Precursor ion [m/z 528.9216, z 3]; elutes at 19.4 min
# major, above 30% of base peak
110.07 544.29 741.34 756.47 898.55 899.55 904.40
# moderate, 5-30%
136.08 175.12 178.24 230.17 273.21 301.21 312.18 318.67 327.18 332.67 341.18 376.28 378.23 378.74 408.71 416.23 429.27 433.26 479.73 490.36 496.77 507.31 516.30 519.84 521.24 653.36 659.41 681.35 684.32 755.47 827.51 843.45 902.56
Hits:
#1 (+229.16)-DAQHYGGWEHR (confidence 0.95)
Modified residues: a TMT 6/10/11-plex tag on the N-terminus
Calculated mass: 1583.7432 Da
Precursor mass error: -0.2 ppm
Matched intensity: 59%
Cleavages seen: 8 of 10
Source protein: Glucosidase II alpha subunit (GANAB, A0ABI8ARR4)
Species: Felis catus
Neutral mass: 1583.743 Da
Order not shown by the fragments: D1-A2, W8-E9
Annotation: 110.07 -> immonium H, 136.08 -> immonium Y, 175.12 -> y1, 230.17 -> cleaved tag, 312.18 -> y2, 332.67 -> b4-NH3^2, 341.18 -> b4^2, 416.23 -> b2, 479.73 -> b7^2, 516.30 -> a3, 521.24 -> y8^2, 544.29 -> b3, 653.36 -> a4, 681.35 -> b4, 684.32 -> y5, 741.34 -> y6, 904.40 -> y7

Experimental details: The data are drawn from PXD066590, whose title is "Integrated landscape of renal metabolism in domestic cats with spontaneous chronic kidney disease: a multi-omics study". The sample derives from Felis catus. The study profiles metabolic reprogramming in the kidneys of domestic cats with spontaneous chronic kidney disease, comparing healthy controls, early-stage (IRIS 1/2) and late-stage (IRIS 3/4) CKD. Renal cortex and medulla proteomes were measured with TMT 6-plex multiplexing, with pooled reference channels in every set, alongside serum metabolomics and tissue RNA-seq. Sample details: material: kidney medulla. Proteins were proteolysed with trypsin. Acquisition instrument: Orbitrap Fusion Lumos.